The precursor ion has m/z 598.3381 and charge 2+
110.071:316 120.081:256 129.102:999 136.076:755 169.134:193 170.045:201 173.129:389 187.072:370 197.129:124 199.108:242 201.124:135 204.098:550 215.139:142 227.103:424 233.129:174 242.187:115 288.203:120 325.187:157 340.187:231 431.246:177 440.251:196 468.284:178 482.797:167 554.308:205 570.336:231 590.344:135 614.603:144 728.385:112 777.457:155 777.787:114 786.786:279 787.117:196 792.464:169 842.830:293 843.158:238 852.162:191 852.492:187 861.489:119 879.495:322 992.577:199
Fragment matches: 187.072 -> y2-NH3+; 199.108 -> a2+; 204.098 -> y2+; 227.103 -> b2+; 325.187 -> PVQ internal; 340.187 -> b3+; 431.246 -> b8-H2O++; 440.251 -> b8++; 468.284 -> b4+; 792.464 -> b7+; 861.489 -> b8-H2O+; 879.495 -> b8+; 992.577 -> b9+
ID: PELKPVQSINA (near certain)
Modifications: none
Elemental formula: C53H90N14O17
Calculated mass: 1194.6608 Da
Mass error: +0.7 ppm
Bond coverage: 6 of 10
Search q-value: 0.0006
Protein match: THO complex subunit 3 (THOC3, Q96J01)
Location: 212-222
Taxon: Homo sapiens
Neutral mass: 1194.662 Da
Order not shown by the fragments: P1-E2, P5-Q7, N10-A11

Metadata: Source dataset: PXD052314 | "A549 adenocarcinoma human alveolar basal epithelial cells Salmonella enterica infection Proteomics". Organisms in this study: Escherichia coli and Homo sapiens. Sample conditions: strain: A549; material: cells. Digestion enzyme: none used. Recorded with HCD fragmentation (instrument: Orbitrap Exploris 480).